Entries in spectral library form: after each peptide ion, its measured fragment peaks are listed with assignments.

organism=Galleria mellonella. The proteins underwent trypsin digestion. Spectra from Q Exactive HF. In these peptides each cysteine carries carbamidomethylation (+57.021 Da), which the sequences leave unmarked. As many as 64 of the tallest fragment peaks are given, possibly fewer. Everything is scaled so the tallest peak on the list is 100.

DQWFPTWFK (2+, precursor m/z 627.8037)
200.139  7%
201.124  26%
209.056  10%
209.081  9%
212.102  6%
216.098  6% a2
217.134  6%
218.882  6%
226.084  13% b2-H2O
227.067  27% b2-NH3
227.176  7%
229.119  11%
234.127  7%
244.093  84% b2
267.122  9%
272.125  13%
274.105  6%
289.134  8%
294.182  22% y2
306.162  21% internal-WF-CO
311.145  7%
334.155  9% internal-WF
341.156  8%
342.204  10%
346.170  7%
367.178  21% internal-PTW-H2O
385.190  14% internal-PTW
421.341  7%
430.175  16% b3
461.352  6%
480.264  35% y3
504.260  12%
514.248  9%
532.260  9% internal-WFPT
660.348  15% y5-H2O
678.363  100% y5
769.387  12%
814.923  10%
825.426  33% y6
870.962  9%
959.513  12%
1011.509  18% y7
1130.647  9%
1289.638  9%
1290.647  10%
Confidence in the match: 99%

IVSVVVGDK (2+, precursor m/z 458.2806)
212.103  2%
213.160  20% b2
221.085  4%
225.043  12%
226.120  3%
239.095  11%
240.134  1%
241.155  4%
244.130  3% y2-H2O
256.166  2% internal-VVG
260.198  2%
262.140  8% y2
266.149  1%
268.166  6% internal-VSV-H2O
272.123  2% internal-VGD
276.168  4%
282.182  4% b3-H2O
283.142  2%
286.177  29% internal-VSV
294.145  1%
295.104  1%
298.178  1%
299.062  11%
300.190  3% b3
301.150  1% y3-H2O
312.153  1%
319.162  40% y3
322.187  1%
325.188  1%
327.203  1%
343.199  2% y7-H2O 2+
353.111  1%
357.251  4%
367.235  2%
369.122  1%
371.194  5% internal-VVGD
382.209  1%
385.247  10% internal-VSVV
389.251  5%
400.221  2% y4-H2O
416.288  2%
418.230  42% y4
424.256  1%
442.266  2%
448.782  2%
498.336  1%
502.335  2%
515.357  2%
517.299  27% y5
538.299  2%
557.296  3%
586.392  4%
616.370  10% y6
637.369  2%
685.388  2% y7-H2O
703.399  100% y7
713.386  2%
731.400  1%
784.463  3% y8-H2O
785.456  2%
788.416  1%
802.468  21% y8
Confidence in the match: 99%

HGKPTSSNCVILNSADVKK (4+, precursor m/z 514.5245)
200.140  16% internal-LN-CO
217.082  21%
228.136  13% internal-LN
228.171  16% internal-VK
235.093  34%
270.468  15% b8 3+
271.177  21%
274.103  12% internal-SAD
275.209  39% y2
341.146  12%
363.198  14%
374.277  29% y3
387.682  12%
389.130  13%
396.687  24% b8-NH3 2+
405.201  24% b8 2+
413.712  66%
419.201  17%
422.690  17%
431.202  14%
439.709  37%
454.196  15%
462.716  28%
463.216  28%
467.698  22%
471.218  23%
475.245  15%
476.215  12% b9-H2O 2+
476.703  53% b9-NH3 2+
480.730  12%
485.216  100% b9 2+
487.215  14% internal-PTSSN
489.245  19%
489.306  23% y4
504.739  14%
512.239  25%
517.235  15%
520.753  40%
525.743  19% b10-H2O 2+
526.240  26% b10-NH3 2+
534.749  51% b10 2+
536.249  22%
560.344  19% y5
577.295  12%
582.301  12%
582.777  12% b11-NH3 2+
591.789  24%
593.304  16%
607.298  27%
647.375  38% y6
665.294  24%
682.318  18%
715.831  12%
730.327  21%
744.392  18% y7-NH3
761.412  74% y7
784.430  16%
793.350  36%
809.391  16% b8
874.504  41% y8
875.494  52%
880.389  12%
987.588  16% y9
1068.478  21%
Confidence in the match: 99%

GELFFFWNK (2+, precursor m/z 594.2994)
205.098  4%
209.093  9%
214.098  3%
215.139  4%
226.119  18%
233.165  52%
237.125  2%
243.146  5% y2-H2O
244.130  21% y2-NH3
254.150  4%
261.157  100% y2
267.150  51% internal-FF-CO
272.161  11% a3
273.136  3% internal-WN-CO
282.145  3% b3-H2O
284.103  14%
289.117  10%
295.145  61% internal-FF
300.156  51% b3
301.130  17% internal-WN
302.112  3%
306.162  19% internal-FW-CO
319.141  2%
334.157  21% internal-FW
335.213  2%
347.141  3%
352.167  3%
363.209  3%
385.187  2%
395.172  6%
397.195  4%
401.220  4%
402.209  11%
408.230  15% internal-LFF
412.199  6%
413.183  11%
419.228  5%
429.222  3%
430.211  20% y3-NH3
436.197  6%
442.213  25% internal-FFF
447.235  83% y3
448.247  18%
449.187  8%
450.185  3%
481.225  13% internal-FFW
527.302  3%
549.280  4%
550.254  2%
559.260  3%
566.305  3%
567.278  3%
576.290  3% y4-H2O
577.282  3% y4-NH3
596.252  5%
600.299  5%
628.292  6% internal-FFFW
724.345  5% y5-NH3
741.373  96%
871.419  3% y6-NH3
888.442  70% y6
997.363  2%
1001.526  17% y7
1003.526  4%
Confidence in the match: 99%

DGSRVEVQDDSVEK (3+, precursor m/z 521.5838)
201.124  4% internal-VE-CO
226.083  4%
229.119  4% internal-VE
240.134  6%
244.094  4% internal-QD
244.135  4%
258.145  20% y2-H2O
260.197  4%
276.156  19% y2
299.062  10%
300.060  3%
300.084  5% internal-DDS-H2O
301.058  11%
301.162  3% internal-GSR
308.657  3%
313.649  3% b6-H2O 2+
318.093  7% internal-DDS
322.654  4% b6 2+
342.095  3%
346.975  4%
349.187  4%
358.189  6%
375.224  6% y3
398.178  4% b4-H2O
399.151  6%
401.684  6% y7-H2O 2+
402.180  3%
411.117  6%
416.189  10% b4
417.036  4%
429.125  9%
432.247  3%
462.257  19% y4
472.254  4% internal-SRVE
482.191  5%
487.263  6% a5
497.248  5% b5-H2O
501.277  5%
510.184  6%
515.260  11% b5
527.216  4%
529.275  16%
577.284  14% y5
584.282  4%
598.295  3%
609.265  3%
616.307  16% a6
626.290  12% b6-H2O
628.340  5%
629.352  3%
644.302  100% b6
688.357  3%
692.311  45% y6
695.847  4% y12 2+
715.374  10% a7
716.366  5%
725.360  6% b7-H2O
743.369  31% b7
760.401  4%
785.338  3%
802.361  7% y7-H2O
803.344  38% y7-NH3
820.368  18% y7
884.403  3%
Confidence in the match: 99%

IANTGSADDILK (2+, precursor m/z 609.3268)
201.124  7% internal-DI-CO
215.104  7%
216.098  26% internal-NT
225.043  19%
226.043  7%
226.119  6%
229.120  6% internal-DI
239.095  21%
241.093  6%
256.094  7%
260.198  25% y2
274.188  13%
287.136  7% internal-ANT
299.063  12%
299.172  17% b3
302.100  8% internal-ADD
349.681  6%
355.072  20%
373.282  13% y3
389.133  7% internal-SADD
400.221  8% b4
444.216  6%
446.152  6%
451.236  8% y9-H2O 2+
451.740  9%
485.747  11%
488.309  19% y4
508.261  20% y10-H2O 2+
508.757  31%
529.192  7%
531.241  6%
535.266  6%
541.227  7%
543.774  6% y11-H2O 2+
544.276  10% b6
547.198  10%
559.238  10%
603.335  16% y5
642.275  6%
660.278  6%
661.258  7%
674.375  31% y6
756.318  6%
757.302  6%
761.407  39% y7
782.350  6%
795.346  6%
800.395  6%
801.410  6%
818.427  100% y8
827.347  7%
828.346  10% b9-NH3
844.411  6%
901.460  7% y9-H2O
905.419  6%
919.473  49% y9
929.462  7%
962.454  11%
1015.498  11%
1016.506  18%
1033.520  51% y10
1087.534  15% y11-NH3
1104.553  37% y11
1106.582  7%
Confidence in the match: 99%